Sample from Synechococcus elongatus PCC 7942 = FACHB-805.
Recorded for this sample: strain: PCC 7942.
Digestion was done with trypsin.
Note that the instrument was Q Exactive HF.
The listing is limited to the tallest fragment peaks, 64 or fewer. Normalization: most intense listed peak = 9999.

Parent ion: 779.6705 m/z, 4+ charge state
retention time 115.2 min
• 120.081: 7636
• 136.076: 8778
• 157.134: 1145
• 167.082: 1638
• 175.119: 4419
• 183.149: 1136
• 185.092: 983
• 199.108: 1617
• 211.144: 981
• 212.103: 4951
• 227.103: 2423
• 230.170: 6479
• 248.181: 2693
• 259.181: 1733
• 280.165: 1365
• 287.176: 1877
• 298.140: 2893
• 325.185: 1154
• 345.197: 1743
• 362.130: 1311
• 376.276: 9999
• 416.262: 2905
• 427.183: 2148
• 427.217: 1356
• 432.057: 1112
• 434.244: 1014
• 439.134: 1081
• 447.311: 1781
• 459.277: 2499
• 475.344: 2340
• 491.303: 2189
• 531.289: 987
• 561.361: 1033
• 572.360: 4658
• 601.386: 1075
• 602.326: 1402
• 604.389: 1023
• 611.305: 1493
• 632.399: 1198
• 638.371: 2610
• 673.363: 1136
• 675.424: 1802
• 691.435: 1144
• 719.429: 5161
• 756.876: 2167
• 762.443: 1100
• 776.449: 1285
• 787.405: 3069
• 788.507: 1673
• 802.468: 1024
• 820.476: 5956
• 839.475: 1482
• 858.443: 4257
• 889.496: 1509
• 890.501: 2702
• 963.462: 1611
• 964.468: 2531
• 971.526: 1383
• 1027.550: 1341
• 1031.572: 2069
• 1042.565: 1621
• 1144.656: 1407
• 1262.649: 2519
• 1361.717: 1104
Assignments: 175.119 [y1+] | 416.262 [y3+] | 531.289 [y4+] | 602.326 [y5+] | 673.363 [y6+] | 787.405 [y7+] | 858.443 [y8+] | 971.526 [y9+] | 1042.565 [y10+] | 1262.649 [y12+] | 1361.717 [y13+] | 459.277 [b3+] | 572.360 [b4+] | 719.429 [b5+] | 820.476 [b6+] | 1031.572 [b8+] | 1144.656 [b9+] | 802.468 [b6-H2O+] | 691.435 [a5+] | 183.149 [int. LP-CO] | 199.108 [int. TP] | 211.144 [int. LP] | 212.103 [int. PN] | 227.103 [int. PE] | 298.140 [int. PEA] | 325.185 [int. PNL] | 427.183 [int. PEAE] | 611.305 [int. PEAELA] | 120.081 [imm(F)] | 136.076 [imm(Y)] | 230.170 [intact tag]
Shortlist:
1. [+229.1629]-GATLFTPNLPEAELAVGYAIANAADLQR 99%
Cleavages seen: 17 of 27
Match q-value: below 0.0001
Precursor neutral mass: 3114.653 Da